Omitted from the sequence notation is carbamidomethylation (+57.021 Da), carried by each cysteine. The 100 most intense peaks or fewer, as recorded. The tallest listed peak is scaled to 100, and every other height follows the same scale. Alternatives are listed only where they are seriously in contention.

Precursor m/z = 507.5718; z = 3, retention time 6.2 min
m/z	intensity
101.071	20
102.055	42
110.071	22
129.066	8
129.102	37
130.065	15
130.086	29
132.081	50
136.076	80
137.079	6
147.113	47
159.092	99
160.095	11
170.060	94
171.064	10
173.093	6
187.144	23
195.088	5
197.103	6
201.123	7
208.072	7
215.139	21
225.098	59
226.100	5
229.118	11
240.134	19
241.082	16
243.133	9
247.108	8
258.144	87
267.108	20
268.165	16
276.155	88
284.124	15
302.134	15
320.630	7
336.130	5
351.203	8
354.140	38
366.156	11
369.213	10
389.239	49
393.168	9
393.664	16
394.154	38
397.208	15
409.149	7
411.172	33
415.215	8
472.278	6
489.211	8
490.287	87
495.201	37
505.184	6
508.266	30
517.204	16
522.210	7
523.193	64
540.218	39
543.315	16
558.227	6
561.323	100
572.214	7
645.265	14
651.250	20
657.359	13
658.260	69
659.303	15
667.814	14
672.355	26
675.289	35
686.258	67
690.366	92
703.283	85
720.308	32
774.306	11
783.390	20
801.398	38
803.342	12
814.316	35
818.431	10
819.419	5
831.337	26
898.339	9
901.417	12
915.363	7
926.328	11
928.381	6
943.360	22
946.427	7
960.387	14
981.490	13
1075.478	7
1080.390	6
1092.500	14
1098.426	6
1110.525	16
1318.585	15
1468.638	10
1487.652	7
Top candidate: WSHEYQEATIEK
Reliability: confident, 99%
Next best: none
Chemical formula: C68H97N17O23
Error: -0.5 ppm
Matched intensity: 63%
Cleavages seen: 10 of 11
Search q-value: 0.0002
Observed mass: 1519.694 Da
Stretches of unproven order: S2-H3
Peak annotations: 101.071 Imm-Q, 102.055 Imm-E, 110.071 Imm-H, 129.102 y1-18, 130.086 y1-17, 136.076 Imm-Y, 137.079 Imm-Y+i, 147.113 y1, 159.092 Imm-W, 160.095 Imm-W+i, 173.093 internal AT, 187.144 internal TI-28, 197.103 internal SH-28, 215.139 internal TI, 225.098 internal SH, 226.100 internal SH+i, 243.133 internal IE, 258.144 y2-18, 267.108 internal HE, 276.155 y2, 284.124 internal EAT-18, 302.134 internal EAT, 336.130 internal SHE-18, 354.140 internal SHE, 389.239 y3, 393.168 b3-18, 415.215 internal EATI, 472.278 y4-18, 490.287 y4, 517.204 internal SHEY, 522.210 b4-18, 540.218 b4, 543.315 y5-18, 558.227 b9-17^2, 561.323 y5, 659.303 y11-17^2, 667.814 y11^2, 672.355 y6-18, 675.289 a5, 690.366 y6, 703.283 b5, 801.398 y7-17, 803.342 a6, 814.316 b6-17, 818.431 y7, 831.337 b6, 943.360 b7-17, 960.387 b7, 981.490 y8, 1110.525 y9

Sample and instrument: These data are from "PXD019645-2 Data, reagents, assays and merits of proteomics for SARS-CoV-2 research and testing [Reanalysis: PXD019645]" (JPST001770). The protease here was trypsin. The mass spectrometer used for acquisition was Orbitrap Fusion Lumos.